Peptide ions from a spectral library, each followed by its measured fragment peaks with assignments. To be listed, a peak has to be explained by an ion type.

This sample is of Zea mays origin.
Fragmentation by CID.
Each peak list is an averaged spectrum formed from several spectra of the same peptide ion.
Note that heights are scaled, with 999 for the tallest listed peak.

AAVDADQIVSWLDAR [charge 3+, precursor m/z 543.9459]
361.176 : 108 (y3)
428.203 : 37 (b5)
474.258 : 217 (y4)
502.223 : 61 (SWLD internal)
643.298 : 67 (a7)
660.336 : 323 (y5)
671.288 : 190 (b7)
747.368 : 999 (y6)
756.373 : 30 (a8)
784.369 : 99 (b8)
846.436 : 328 (y7)
Certainty: very strong

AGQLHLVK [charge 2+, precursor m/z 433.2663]
246.174 : 302 (y2)
359.258 : 342 (y3)
364.226 : 634 (LHL internal)
379.196 : 305 (QLH internal)
397.740 : 237 (y7^2+)
436.222 : 594 (GQLH internal)
463.293 : 270 (LHLV internal)
479.264 : 222 (a5)
496.317 : 804 (y4)
507.260 : 522 (b5)
592.352 : 245 (a6)
609.398 : 999 (y5)
620.340 : 724 (b6)
720.435 : 415 (y6-17)
737.457 : 348 (y6)
777.453 : 387 (y7-17)
794.481 : 859 (y7)
795.474 : 217 (y7 M+1)
Certainty: very strong

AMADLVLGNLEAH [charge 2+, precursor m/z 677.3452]
274.119 : 49 (b3)
300.150 : 66 (ADL internal)
318.105 : 114 (MAD internal)
356.150 : 86 (y3)
389.143 : 263 (b4)
399.219 : 111 (ADLV internal)
431.188 : 75 (MADL internal)
469.233 : 98 (y4)
474.231 : 144 (a5)
484.214 : 41 (b5-18)
502.224 : 288 (b5)
573.295 : 82 (a6)
583.275 : 158 (y5)
601.294 : 115 (b6)
640.296 : 702 (y6)
735.371 : 57 (y7-18)
736.356 : 76 (y7-17)
753.378 : 999 (y7)
835.423 : 35 (y8-17)
852.445 : 524 (y8)
965.531 : 156 (y9)
1080.553 : 142 (y10)
1151.594 : 176 (y11)
Certainty: very strong

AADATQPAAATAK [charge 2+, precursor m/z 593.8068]
258.104 : 65 (b3)
319.192 : 58 (y3)
329.139 : 55 (b4)
359.148 : 43 (ADAT internal)
390.229 : 111 (y4)
412.179 : 155 (b5-18)
412.211 : 41 (PAAAT internal)
430.185 : 107 (b5)
514.245 : 49 (y11-17^2+)
540.232 : 74 (b6-18)
558.247 : 93 (b6)
584.791 : 73 (prec-18^2+)
629.354 : 999 (y7)
740.389 : 206 (y8-17)
757.412 : 356 (y8)
858.456 : 357 (y9)
929.490 : 79 (y10)
1044.523 : 102 (y11)
Certainty: very strong